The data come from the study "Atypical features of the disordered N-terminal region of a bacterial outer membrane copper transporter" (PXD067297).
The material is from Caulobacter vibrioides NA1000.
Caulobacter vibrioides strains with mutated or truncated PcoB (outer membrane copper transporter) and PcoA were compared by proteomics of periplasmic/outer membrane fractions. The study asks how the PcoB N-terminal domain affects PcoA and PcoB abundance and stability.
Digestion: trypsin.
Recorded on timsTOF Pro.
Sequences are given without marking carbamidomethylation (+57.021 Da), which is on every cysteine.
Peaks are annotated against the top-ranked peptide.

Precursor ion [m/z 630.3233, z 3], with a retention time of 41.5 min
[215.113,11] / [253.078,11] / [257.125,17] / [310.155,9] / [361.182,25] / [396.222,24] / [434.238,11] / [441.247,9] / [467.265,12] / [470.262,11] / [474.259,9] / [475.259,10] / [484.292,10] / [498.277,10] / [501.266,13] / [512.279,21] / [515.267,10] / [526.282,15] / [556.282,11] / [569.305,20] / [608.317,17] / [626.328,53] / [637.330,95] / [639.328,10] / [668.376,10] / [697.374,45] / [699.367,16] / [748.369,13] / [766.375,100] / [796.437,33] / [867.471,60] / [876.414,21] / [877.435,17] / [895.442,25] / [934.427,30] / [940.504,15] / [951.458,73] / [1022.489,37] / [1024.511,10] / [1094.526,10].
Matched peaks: 361.182 -> y3 +EGR, 474.259 -> y4 +I, 637.330 -> y5 +Y, 766.375 -> y6 +E, 951.458 -> y8 +GQ, 1022.489 -> y9 +A, 512.279 -> b7, 569.305 -> b8 +G, 626.328 -> b9 +G, 697.374 -> b10 +A, 796.437 -> b11 +V, 867.471 -> b12 +A, 215.113 -> y2-NH3, 748.369 -> y6-H2O, 876.414 -> y7-H2O, 934.427 -> y8-NH3, 310.155 -> b5-H2O, 608.317 -> b9-H2O, 484.292 -> a7, 257.125 -> AGQ internal
ID: AGAAGALGGAVAAGQEYIEGR, confident, 98%
PTMs: none
Precursor mass error: +2.2 ppm
Share of listed intensity explained: 73%
Bonds covered: 11 of 20
Observed mass: 1887.948 Da
Residues the ladder does not order: A1-L7, G14-Q15, E19-R21